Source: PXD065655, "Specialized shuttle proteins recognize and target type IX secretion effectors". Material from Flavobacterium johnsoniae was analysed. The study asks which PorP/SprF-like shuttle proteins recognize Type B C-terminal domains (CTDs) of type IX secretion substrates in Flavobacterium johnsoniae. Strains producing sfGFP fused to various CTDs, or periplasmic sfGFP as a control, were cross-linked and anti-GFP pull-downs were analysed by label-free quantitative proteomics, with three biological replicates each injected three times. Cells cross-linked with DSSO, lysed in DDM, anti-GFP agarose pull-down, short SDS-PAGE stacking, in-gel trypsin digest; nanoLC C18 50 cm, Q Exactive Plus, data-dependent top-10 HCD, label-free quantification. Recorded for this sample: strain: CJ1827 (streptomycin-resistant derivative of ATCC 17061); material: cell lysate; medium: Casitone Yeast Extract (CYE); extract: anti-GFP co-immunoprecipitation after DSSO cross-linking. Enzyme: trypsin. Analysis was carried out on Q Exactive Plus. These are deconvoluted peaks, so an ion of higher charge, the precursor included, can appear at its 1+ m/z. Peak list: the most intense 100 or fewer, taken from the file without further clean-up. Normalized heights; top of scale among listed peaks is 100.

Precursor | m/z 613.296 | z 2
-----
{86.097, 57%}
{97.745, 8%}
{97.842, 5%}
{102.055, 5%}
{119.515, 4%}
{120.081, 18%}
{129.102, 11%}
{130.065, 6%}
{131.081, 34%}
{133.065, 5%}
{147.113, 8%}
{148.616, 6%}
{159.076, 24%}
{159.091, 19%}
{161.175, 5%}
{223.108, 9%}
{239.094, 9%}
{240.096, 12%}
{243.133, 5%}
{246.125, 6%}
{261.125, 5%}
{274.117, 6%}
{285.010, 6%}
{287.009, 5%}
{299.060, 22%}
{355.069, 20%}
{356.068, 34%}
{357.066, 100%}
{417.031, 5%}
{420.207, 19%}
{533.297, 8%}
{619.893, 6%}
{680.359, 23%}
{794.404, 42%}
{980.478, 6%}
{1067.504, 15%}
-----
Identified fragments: imm L/I (86.097), imm F (120.081), y1-H2O (129.102), a2 (131.081), y1 (147.113), b2 (159.076), imm W (159.091), int. SW-CO (246.125), int. SW (274.117), y4 (420.207), y5 (533.297), y6 (680.359), y7 (794.404), y8 (980.478), y9 (1067.504)
Best match: SASWNFLTGDK, probability 99%
Modified residues: none
Molecular formula: C55H80N14O18
Monoisotopic mass: 1224.5775 Da
Share of listed intensity explained: 51%
Bonds covered: 7 of 10
Source protein: Protein SCO1/2 (SAMN05444388_101251, A0A1M5G4L4)
Protein's organism: Flavobacterium johnsoniae